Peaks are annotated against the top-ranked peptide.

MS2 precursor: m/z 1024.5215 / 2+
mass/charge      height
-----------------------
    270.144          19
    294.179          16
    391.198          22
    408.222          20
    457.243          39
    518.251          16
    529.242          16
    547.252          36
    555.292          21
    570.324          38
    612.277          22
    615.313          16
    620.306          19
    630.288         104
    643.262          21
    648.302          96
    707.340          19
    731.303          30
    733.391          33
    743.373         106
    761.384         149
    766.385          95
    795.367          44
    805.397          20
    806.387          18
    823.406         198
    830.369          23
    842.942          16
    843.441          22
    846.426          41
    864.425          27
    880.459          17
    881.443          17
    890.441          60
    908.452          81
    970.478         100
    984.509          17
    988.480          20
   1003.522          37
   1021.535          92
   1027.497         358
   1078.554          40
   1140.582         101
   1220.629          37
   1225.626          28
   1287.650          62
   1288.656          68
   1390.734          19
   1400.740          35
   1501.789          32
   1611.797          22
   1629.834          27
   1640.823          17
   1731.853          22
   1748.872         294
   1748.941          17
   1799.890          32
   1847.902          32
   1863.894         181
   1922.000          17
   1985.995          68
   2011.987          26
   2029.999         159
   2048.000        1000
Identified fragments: 294.179 (y2 +FK), 408.222 (y3 +N), 555.292 (y4 +F), 766.385 (y6 +PN), 823.406 (y7 +G), 970.478 (y8 +F), 1027.497 (y9 +G), 1140.582 (y10 +L), 1287.650 (y11 +F), 1400.740 (y12 +I), 1501.789 (y13 +T), 1629.834 (y14 +Q), 1847.902 (y16 +SM), 547.252 (b5), 648.302 (b6 +T), 761.384 (b7 +I), 908.452 (b8 +F), 1021.535 (b9 +L), 1078.554 (b10 +G), 1225.626 (b11 +F), 1640.823 (b15), 391.198 (y3-NH3), 806.387 (y7-NH3), 270.144 (b3-H2O), 529.242 (b5-H2O), 630.288 (b6-H2O), 743.373 (b7-H2O), 890.441 (b8-H2O), 1003.522 (b9-H2O), 620.306 (a6), 880.459 (a8), 1288.656 (y11 M+1)
Proposed peptide: ISSMQTIFLGFGPNFNFK (confidence 0.99)
Mods: none
Molecular formula: C97H142N22O25S
Theoretical neutral mass: 2047.0237 Da
Precursor mass error: +2.3 ppm
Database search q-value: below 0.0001
Order taken from the database: I1-S2, S3-M4, P13-N14, F17-K18
Probably co-isolated: SVDPNM[+15.9949]AVM[+15.9949]LLNYLYFK (2+), giving 457.243 (y3), 570.324 (y4), 731.303 (b7), 733.391 (y5), 830.369 (b8), 1220.629 (y9), 1390.734 (y11), 1748.872 (y14), 1863.894 (y15)

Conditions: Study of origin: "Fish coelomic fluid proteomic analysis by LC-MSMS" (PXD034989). enzyme=trypsin. Spectra from timsTOF Pro.